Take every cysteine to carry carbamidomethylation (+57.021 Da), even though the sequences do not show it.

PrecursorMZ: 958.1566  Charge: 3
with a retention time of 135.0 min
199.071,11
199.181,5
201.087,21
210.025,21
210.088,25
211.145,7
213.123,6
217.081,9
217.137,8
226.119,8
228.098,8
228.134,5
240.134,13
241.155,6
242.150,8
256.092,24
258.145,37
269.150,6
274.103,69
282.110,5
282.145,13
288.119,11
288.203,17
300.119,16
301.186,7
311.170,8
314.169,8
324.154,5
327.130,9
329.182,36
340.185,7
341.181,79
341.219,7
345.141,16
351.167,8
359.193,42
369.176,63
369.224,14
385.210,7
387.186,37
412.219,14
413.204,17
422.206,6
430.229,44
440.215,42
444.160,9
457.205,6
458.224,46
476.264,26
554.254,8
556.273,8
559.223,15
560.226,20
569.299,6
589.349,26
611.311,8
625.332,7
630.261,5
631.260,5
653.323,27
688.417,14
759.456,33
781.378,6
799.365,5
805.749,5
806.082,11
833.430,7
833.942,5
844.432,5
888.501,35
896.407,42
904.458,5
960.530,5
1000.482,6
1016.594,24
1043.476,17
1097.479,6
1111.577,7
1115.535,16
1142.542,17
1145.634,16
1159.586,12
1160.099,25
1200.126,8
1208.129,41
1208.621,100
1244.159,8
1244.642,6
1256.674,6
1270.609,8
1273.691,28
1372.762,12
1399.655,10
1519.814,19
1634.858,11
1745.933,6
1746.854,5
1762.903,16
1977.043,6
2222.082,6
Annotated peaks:
- 288.20: y(2) +LR
- 476.26: y(4) +GM
- 589.35: y(5) +L
- 688.42: y(6) +V
- 759.46: y(7) +A
- 888.50: y(8) +E
- 1016.59: y(9) +K
- 1145.63: y(10) +E
- 1273.69: y(11) +Q
- 1372.76: y(12) +V
- 1519.81: y(13) +F
- 1634.86: y(14) +D
- 1762.90: y(15) +Q
- 1159.59: y(21)++
- 1208.13: y(22)++ +P
- 217.08: b(2) +ES
- 274.10: b(3) +G
- 387.19: b(4) +L
- 458.22: b(5) +A
- 1256.67: y(11)-NH3
- 199.07: b(2)-H2O
- 256.09: b(3)-H2O
- 369.18: b(4)-H2O
- 440.22: b(5)-H2O
- 359.19: a(4)
- 430.23: a(5)
- 240.13: internal SGL-H2O
- 242.15: internal GLA
- 258.15: internal SGL
- 282.15: internal PPS
- 311.17: internal KEA-H2O
- 329.18: internal KEA
- 341.22: internal AVLG
- 457.21: internal NVQD
- 554.25: internal PPSSAN
- 556.27: internal PSSANV
- 1208.62: y(22)++ iso1
Interpretation: ESGLAPPSSANVQDFVQEKEAVLGMLR [confident, 99%]
Elemental formula: C124H202N34O42S
Share of listed intensity explained: 58%
Bond coverage: 18 of 26
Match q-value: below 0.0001
Species: Leishmania tarentolae
Precursor neutral mass: 2871.448 Da
Order not shown by the fragments: E1-S2, P7-V12, G24-M25, L26-R27

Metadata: The study's record names Leishmania tarentolae and Trypanosoma cruzi cruzi. Protease used: trypsin. MS instrument: Q Exactive | fragmentation: HCD.